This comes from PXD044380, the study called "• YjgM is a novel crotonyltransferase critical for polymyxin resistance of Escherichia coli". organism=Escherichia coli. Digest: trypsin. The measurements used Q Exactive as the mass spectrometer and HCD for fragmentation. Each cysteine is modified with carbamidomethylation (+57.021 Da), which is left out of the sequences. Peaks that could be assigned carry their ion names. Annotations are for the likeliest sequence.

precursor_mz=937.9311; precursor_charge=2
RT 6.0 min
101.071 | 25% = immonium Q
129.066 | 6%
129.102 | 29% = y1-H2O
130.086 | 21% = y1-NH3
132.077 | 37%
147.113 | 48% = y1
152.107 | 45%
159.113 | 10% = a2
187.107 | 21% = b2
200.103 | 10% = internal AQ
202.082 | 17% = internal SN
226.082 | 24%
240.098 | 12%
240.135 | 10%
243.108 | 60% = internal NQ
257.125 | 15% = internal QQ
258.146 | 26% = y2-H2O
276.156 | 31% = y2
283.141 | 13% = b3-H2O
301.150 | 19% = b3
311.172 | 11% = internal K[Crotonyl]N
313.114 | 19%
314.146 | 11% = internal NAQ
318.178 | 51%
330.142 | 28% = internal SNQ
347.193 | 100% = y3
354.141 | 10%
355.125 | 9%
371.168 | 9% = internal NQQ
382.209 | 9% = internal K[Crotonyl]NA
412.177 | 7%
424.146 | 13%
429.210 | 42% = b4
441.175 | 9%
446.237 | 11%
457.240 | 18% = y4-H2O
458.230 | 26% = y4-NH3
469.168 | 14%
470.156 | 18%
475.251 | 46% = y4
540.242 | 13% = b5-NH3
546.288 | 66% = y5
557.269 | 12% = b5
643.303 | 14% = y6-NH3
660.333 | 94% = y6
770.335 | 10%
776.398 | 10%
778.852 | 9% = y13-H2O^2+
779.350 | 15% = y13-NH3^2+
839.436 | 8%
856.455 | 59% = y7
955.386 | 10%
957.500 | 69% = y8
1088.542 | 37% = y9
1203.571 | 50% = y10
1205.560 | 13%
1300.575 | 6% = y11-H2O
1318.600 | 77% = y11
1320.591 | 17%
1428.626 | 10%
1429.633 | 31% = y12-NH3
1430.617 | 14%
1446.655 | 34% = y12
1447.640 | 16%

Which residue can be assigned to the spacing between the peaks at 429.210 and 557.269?
The two peaks differ by 128.059; this matches glutamine (Q), residue mass 128.059.

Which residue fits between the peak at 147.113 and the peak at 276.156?
A difference of 129.043 is observed; it matches glutamate (E), residue mass 129.043.

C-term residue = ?
It is lysine (K).

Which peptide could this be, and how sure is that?
- VSNQQDDMTK[Crotonyl]NAQAEK - 99%